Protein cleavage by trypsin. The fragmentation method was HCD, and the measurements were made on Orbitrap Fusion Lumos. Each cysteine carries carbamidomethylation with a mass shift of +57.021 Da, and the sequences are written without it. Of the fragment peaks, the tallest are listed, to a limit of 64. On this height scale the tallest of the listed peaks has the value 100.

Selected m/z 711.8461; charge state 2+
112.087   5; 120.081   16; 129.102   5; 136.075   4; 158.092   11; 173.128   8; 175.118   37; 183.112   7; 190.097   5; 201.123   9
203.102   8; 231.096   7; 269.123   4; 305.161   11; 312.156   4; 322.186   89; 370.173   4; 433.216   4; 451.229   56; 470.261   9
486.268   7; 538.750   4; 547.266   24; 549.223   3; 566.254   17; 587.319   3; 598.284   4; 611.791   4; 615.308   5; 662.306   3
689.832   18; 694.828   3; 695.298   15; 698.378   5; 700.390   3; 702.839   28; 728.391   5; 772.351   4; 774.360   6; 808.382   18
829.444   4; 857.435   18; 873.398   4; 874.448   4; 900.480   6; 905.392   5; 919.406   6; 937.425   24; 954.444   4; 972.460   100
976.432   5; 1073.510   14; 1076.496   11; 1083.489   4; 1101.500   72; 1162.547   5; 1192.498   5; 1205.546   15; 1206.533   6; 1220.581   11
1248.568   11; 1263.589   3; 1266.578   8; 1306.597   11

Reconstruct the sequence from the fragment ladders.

The precursor at m/z 711.8461, charge 2+, has a neutral mass of 1421.678 Da.

y series, read from the C-terminus, starting from water plus a proton (19.018):
y1 175.118: +156.100 = R
y2 322.186: +147.068 = F
y3 451.229: +129.043 = E
y4 566.254: +115.025 = D
y5 695.298: +129.044 = E
y6 808.382: +113.084 = L/I
y7 937.425: +129.043 = E
How far from the last y ion to MH+? 485.26 = residues not identified by this step

Reading from the N-terminal end, the b series starts at a proton (1.007):
b2 201.123: +200.116 = maybe L/I + S, or T + V; order not shown
b4 486.268: +285.145 = maybe E + R, or V + W; order not shown
b5 615.308: +129.040 = E
b6 728.391: +113.083 = L/I
b7 857.435: +129.044 = E
b8 972.460: +115.025 = D
b9 1101.500: +129.040 = E
b10 1248.568: +147.068 = F
Step from the final b ion to the whole peptide (MH+ - H2O): 156.11 = R

Partial sequence: (200.116 Da)(285.145 Da)ELEDEFR. Each L may be isoleucine.

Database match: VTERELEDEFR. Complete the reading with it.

200.116 Da is VT, whose residues add up to 200.116.
285.145 Da is ER, whose residues add up to 285.144.
The peptide's calculated mass is 1421.679 Da.

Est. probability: 99%
Fragment assignments:
- Imm-R-NH3, 112.087
- Imm-F, 120.081
- y1-NH3, 158.092
- a2, 173.128
- y1, 175.118
- b2-H2O, 183.112
- b2, 201.123
- internal TE-CO, 203.102
- internal TE, 231.096
- y2-NH3, 305.161
- b3-H2O, 312.156
- y2, 322.186
- y3-H2O, 433.216
- y3, 451.229
- b4, 486.268
- y8-NH3^2, 538.750
- y8^2, 547.266
- y4-NH3, 549.223
- y4, 566.254
- b5-NH3, 598.284
- y9^2, 611.791
- b5, 615.308
- y10^2, 662.306
- y5, 695.298
- precursor-H2O^2, 702.839
- b6, 728.391
- y6, 808.382
- a7, 829.444
- b7, 857.435
- y7-H2O, 919.406
- y7, 937.425
- b8-H2O, 954.444
- b8, 972.460
- a9, 1073.510
- y8-NH3, 1076.496
- b9-H2O, 1083.489
- b9, 1101.500
- y9-NH3, 1205.546
- a10, 1220.581
- b10, 1248.568
- y10-NH3, 1306.597